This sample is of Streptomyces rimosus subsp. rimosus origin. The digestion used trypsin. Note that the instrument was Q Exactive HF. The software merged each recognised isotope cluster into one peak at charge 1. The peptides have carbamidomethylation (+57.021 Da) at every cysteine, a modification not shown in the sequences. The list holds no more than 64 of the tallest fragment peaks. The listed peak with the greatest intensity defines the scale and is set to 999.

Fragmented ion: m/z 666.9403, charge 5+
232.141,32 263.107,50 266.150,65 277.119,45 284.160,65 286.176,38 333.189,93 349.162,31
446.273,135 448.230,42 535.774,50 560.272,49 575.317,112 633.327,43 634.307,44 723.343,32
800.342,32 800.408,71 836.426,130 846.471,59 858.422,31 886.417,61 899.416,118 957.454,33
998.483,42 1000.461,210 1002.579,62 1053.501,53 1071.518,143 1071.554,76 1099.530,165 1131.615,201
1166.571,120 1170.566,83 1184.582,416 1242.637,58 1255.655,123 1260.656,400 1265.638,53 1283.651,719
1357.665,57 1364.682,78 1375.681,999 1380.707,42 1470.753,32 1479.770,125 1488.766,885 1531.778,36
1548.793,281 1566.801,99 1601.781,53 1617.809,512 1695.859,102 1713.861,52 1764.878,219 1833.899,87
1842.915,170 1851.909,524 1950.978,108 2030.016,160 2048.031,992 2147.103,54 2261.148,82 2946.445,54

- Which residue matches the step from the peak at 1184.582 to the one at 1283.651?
  Gap 99.069: valine (V), residue mass 99.068.

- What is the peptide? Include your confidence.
  LATVGAHGEPHNVPVSFEIDEERGTIEITGR
P(correct): 0.99

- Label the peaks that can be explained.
  y2+: 232.141
int PVS-H2O: 266.150
int FE: 277.119
int PVS: 284.160
b3+: 286.176
y3+: 333.189
int PHN: 349.162
y4+: 446.273
int PHNV: 448.230
b11++: 535.774
int PVSFE: 560.272
y5+: 575.317
b13-H2O++: 633.327
y14-H2O++: 800.408
b9+: 836.426
y8+: 846.471
y9+: 1002.579
y10+: 1131.615
b12-H2O+: 1166.571
b12+: 1184.582
y11-H2O+: 1242.637
a13+: 1255.655
y11+: 1260.656
b13-H2O+: 1265.638
b13+: 1283.651
y12-H2O+: 1357.665
y12+: 1375.681
b14+: 1380.707
y13-H2O+: 1470.753
b15+: 1479.770
y13+: 1488.766
b16-H2O+: 1548.793
b16+: 1566.801
y14+: 1617.809
b17-H2O+: 1695.859
b17+: 1713.861
y15+: 1764.878
y16-H2O+: 1833.899
b18+: 1842.915
y16+: 1851.909
y17+: 1950.978
y18-H2O+: 2030.016
y18+: 2048.031
y19+: 2147.103
y20+: 2261.148
y27+: 2946.445

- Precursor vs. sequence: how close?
  Expected m/z 666.9401; deviation +0.3 ppm.

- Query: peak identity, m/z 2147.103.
  Peak at m/z 2147.103, assigned y19+: the last 19 residues (VPVSFEIDEERGTIEITGR), charge 1+.

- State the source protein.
  Pyridoxamine 5'-phosphate oxidase (SRIMR7_02475, A0ABY3YSN9), residues 19 to 49.

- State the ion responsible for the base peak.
  For m/z 1375.681, the assignment is y12+: the last 12 residues (DEERGTIEITGR), charge 1+.